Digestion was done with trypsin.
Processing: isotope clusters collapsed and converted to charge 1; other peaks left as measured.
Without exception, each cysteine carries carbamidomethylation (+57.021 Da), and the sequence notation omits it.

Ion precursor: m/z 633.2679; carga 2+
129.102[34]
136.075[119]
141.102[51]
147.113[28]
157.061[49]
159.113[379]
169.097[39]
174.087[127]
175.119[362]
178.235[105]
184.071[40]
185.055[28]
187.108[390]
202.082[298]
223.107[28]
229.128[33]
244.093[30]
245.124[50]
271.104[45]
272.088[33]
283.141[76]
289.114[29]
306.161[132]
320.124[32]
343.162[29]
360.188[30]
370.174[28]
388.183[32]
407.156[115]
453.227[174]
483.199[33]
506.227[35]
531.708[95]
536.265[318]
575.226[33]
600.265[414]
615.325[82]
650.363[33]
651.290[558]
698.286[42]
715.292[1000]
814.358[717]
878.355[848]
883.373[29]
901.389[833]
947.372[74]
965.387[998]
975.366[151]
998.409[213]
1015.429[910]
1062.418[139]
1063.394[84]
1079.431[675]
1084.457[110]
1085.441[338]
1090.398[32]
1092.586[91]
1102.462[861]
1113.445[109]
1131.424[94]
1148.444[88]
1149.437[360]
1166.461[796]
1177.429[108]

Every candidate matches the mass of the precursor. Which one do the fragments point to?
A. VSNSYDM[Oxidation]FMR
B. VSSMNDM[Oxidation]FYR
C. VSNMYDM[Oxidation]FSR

Answer: A

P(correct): 99%
Assigned peaks:
  136.075 imm. Y
  159.113 a2+
  169.097 b2-H2O+
  174.087 internal SN-CO
  175.119 y1+
  184.071 internal SN-H2O
  187.108 b2+
  202.082 internal SN
  271.104 internal SNS-H2O
  283.141 b3-H2O+
  289.114 internal SNS
  306.161 y2+
  360.188 a4+
  370.174 b4-H2O+
  388.183 b4+
  453.227 y3+
  483.199 y7++
  531.708 y8-NH3++
  536.265 y4-CH4SO+
  575.226 y9-NH3++
  600.265 y4+
  651.290 y5-CH4SO+
  715.292 y5+
  814.358 y6-CH4SO+
  878.355 y6+
  901.389 y7-CH4SO+
  947.372 y7-H2O+
  965.387 y7+
  1015.429 y8-CH4SO+
  1079.431 y8+
  1102.462 y9-CH4SO+
  1148.444 y9-H2O+
  1149.437 y9-NH3+
  1166.461 y9+